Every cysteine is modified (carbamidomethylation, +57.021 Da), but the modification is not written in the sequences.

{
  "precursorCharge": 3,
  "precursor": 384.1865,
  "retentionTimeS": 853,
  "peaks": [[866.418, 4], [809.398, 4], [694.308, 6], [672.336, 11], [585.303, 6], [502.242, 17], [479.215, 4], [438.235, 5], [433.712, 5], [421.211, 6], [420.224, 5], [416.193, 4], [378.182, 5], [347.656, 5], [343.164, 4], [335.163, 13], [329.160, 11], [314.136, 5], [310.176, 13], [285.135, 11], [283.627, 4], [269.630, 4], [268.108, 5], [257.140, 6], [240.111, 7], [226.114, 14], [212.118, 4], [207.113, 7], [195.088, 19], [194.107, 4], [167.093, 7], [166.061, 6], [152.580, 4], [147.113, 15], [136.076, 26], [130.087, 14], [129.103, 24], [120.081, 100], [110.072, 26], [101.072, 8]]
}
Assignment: FHGHSFQYK, 0.99
Modifications: none | Formula: C55H71N15O13 | Bonds covered: 8 of 8 | Observed mass: 1149.538 Da
Marked peaks:
ion	m/z
y1+	147.11
y2+	310.18
y3+	438.24
y4+	585.30
y5+	672.34
y6+	809.40
y7+	866.42
y7++	433.71
y8++	502.24
y8+++	335.16
b2+	285.14
b4+	479.22
b4++	240.11
b5++	283.63
y1-H2O+	129.10
y1-NH3+	130.09
y3-H2O+	420.22
y3-NH3+	421.21
a2+	257.14
precursor-H2O+++	378.18
int(HG-CO)	167.09
int(HG)	195.09
Imm-Q	101.07
Imm-H	110.07
Imm-F	120.08
Imm-Y	136.08

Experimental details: Taxonomy: Homo sapiens. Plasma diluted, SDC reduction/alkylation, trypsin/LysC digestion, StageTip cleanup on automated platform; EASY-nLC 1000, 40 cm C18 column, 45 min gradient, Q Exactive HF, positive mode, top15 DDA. Experimental condition: material: blood plasma. Fragmentation mode: HCD.